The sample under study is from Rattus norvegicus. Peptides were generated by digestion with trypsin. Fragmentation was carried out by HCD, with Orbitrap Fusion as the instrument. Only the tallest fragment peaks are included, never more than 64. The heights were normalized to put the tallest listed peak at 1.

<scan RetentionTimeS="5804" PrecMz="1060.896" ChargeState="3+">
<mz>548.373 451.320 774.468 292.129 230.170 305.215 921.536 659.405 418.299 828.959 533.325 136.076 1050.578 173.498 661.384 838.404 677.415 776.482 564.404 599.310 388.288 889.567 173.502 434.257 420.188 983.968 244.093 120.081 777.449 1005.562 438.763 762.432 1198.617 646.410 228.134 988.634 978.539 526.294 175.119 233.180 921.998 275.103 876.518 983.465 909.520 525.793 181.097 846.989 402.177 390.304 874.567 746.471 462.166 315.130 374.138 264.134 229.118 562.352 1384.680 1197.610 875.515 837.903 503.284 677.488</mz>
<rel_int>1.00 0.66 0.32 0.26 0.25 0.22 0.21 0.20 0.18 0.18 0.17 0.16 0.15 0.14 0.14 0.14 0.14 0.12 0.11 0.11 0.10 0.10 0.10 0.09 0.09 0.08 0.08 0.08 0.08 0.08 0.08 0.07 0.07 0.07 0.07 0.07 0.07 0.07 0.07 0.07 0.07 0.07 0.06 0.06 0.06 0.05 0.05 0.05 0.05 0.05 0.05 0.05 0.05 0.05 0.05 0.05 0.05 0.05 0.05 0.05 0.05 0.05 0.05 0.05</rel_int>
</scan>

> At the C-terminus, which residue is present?
It is lysine (K).

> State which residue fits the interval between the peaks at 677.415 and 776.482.
That is a gap of 99.067, so it matches valine (V) (residue mass 99.068).

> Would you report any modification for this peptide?
Yes, the peptide has a TMTpro tag on the N-terminus, oxidation on M7 and a TMTpro tag on K21.

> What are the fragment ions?
451.320 -> y1, 548.373 -> y2, 677.415 -> y3, 776.482 -> y4, 889.567 -> y5, 988.634 -> y6, 418.299 -> b1, 533.325 -> b2, 661.384 -> b3, 774.468 -> b4, 921.536 -> b5, 1050.578 -> b6, 1197.610 -> b7, 659.405 -> y3-H2O, 390.304 -> a1, 746.471 -> a4, 228.134 -> int QV, 229.118 -> int VE, 244.093 -> int DQ, 264.134 -> int QY-CO, 292.129 -> int QY, 315.130 -> int ADQ, 420.188 -> int QYQ, 462.166 -> int M(ox)ADQ, 120.081 -> Imm-F, 136.076 -> Imm-Y, 305.215 -> whole tag, 1198.617 -> b7 13C

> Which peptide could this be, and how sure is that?
(tmtpro)-LDQLFEM(ox)ADQYQYQVVLVEPK(tmtpro)
Confidence: 99%

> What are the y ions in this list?
y1, y2, y3, y4, y5 and y6.

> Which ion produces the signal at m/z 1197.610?
For m/z 1197.610, the assignment is b7: the first 7 residues (LDQLFEM), charge 1+.